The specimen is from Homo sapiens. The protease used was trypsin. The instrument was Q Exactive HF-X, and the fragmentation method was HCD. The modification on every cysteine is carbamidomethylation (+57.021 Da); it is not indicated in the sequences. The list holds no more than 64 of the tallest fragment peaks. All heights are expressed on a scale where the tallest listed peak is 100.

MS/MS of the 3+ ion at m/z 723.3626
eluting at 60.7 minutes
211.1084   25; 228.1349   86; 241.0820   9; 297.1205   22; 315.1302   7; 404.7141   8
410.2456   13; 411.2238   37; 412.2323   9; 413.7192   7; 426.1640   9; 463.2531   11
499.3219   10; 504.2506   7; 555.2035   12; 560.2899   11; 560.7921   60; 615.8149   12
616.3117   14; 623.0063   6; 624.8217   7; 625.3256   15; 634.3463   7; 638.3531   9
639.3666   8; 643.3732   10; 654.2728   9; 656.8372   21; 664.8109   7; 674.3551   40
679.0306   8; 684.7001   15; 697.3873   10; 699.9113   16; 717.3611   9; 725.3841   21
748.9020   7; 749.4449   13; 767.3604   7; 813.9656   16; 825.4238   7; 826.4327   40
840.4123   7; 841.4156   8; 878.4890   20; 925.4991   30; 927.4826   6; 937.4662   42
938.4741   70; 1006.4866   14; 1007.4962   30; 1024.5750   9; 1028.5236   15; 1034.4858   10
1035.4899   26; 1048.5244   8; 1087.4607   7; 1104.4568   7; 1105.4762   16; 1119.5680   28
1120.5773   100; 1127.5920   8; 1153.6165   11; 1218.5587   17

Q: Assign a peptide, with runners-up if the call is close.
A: EGQEEVLK[Label:2H(4)]EVVES[Phospho]EGER[Label:13C(6)]K[Label:2H(4)] (secure, 99%)

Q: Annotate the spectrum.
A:
m/z 826.4327: y7-H3PO4
m/z 925.4991: y8-H3PO4
m/z 297.1205: b3-H2O
m/z 878.4890: y15-H3PO4++
m/z 699.9113: y12-H3PO4++
m/z 813.9656: y14-H3PO4++
m/z 1028.5236: b9-H2O
m/z 749.4449: y13-H3PO4++
m/z 555.2035: b5-H2O
m/z 463.2531: y8-H3PO4++
m/z 1153.6165: y10-H3PO4
m/z 697.3873: y6-H3PO4
m/z 499.3219: y4
m/z 643.3732: y11-H3PO4++
m/z 426.1640: b4-H2O
m/z 654.2728: b6-H2O
m/z 1024.5750: y9-H3PO4
m/z 717.3611: p-H2O+++
m/z 1127.5920: b10-H2O
m/z 315.1302: b3
m/z 413.7192: y7-H3PO4++
m/z 748.9020: y12++
m/z 767.3604: b7-H2O
m/z 927.4826: y15++

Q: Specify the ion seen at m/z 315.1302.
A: m/z 315.1302 is labelled b3, which refers to the first 3 residues (EGQ), charge 1+.

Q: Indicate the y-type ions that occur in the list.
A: y4, y12 and y15.

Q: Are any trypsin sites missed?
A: No.